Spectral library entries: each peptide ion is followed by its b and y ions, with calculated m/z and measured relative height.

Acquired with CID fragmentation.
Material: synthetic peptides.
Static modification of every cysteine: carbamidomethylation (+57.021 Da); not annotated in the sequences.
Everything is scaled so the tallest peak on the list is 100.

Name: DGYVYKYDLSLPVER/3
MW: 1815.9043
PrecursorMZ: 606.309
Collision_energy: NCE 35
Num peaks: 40
173.056 1 b2
175.119 1 y1
202.119 1 y3^2
250.645 12 y4^2
304.162 1 y2
307.187 4 y5^2
336.119 7 b3
350.703 2 y6^2
363.676 1 b6^2
403.230 3 y3
407.245 3 y7^2
435.187 6 b4
445.208 1 b7^2
464.759 1 y8^2
500.283 100 y4
502.722 3 b8^2
546.290 1 y9^2
559.264 10 b9^2
598.251 2 b5
602.780 1 b10^2
610.338 1 y10^2
613.367 7 y5
659.322 17 b11^2
691.869 20 y11^2
700.399 13 y6
707.848 1 b12^2
726.346 1 b6
741.404 24 y12^2
757.382 1 b13^2
813.483 1 y7
821.904 1 b14^2
822.935 2 y13^2
851.446 1 y14^2
889.409 1 b7
928.510 1 y8
1004.436 3 b8
1091.573 1 y9
1117.520 3 b9
1204.552 5 b10
1317.636 3 b11

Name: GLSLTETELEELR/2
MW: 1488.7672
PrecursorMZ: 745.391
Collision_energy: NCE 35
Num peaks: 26
258.145 8 b3
288.203 24 y2
371.229 7 b4
417.246 51 y3
445.235 2 y7^2
472.277 17 b5
509.756 1 y8^2
546.288 75 y4
560.280 5 y9^2
601.319 18 b6
616.822 8 y10^2
659.372 61 y5
660.338 54 y11^2
702.367 15 b7
716.880 3 y12^2
788.415 47 y6
831.409 21 b8
889.463 100 y7
944.494 29 b9
1018.505 76 y8
1073.536 24 b10
1119.553 99 y9
1202.579 15 b11
1232.637 12 y10
1315.663 20 b12
1319.669 10 y11

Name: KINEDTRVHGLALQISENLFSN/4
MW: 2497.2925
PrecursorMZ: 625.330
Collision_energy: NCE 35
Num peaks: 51
220.093 38 y2
242.186 1 b2
243.140 2 b4^2
286.487 1 b7^3
351.177 1 b6^2
356.229 1 b3
365.196 1 b9^3
367.161 23 y3
384.204 1 b10^3
429.227 1 b7^2
445.577 5 b12^3
478.762 4 b8^2
480.245 5 y4
483.272 19 b13^3
485.272 1 b4
547.291 4 b9^2
592.664 100 b16^3
594.288 13 y5
600.299 19 b5
632.344 4 b11^2
633.674 2 y17^3
635.678 18 b17^3
667.862 13 b12^2
701.346 2 b6
715.031 4 y19^3
723.331 15 y6
724.404 48 b13^2
753.045 9 y20^3
771.899 2 y14^2
788.434 66 b14^2
810.363 34 y7
821.433 1 y15^2
844.976 27 b15^2
857.448 1 b7
888.492 7 b16^2
899.484 1 y16^2
923.447 18 y8
950.008 1 y17^2
953.013 3 b17^2
956.516 1 b8
1007.521 1 y18^2
1010.035 9 b18^2
1051.505 2 y9
1066.577 19 b19^2
1072.043 1 y19^2
1093.575 1 b9
1140.111 1 b20^2
1150.596 1 b10
1164.589 1 y10
1183.627 1 b21^2
1263.680 1 b11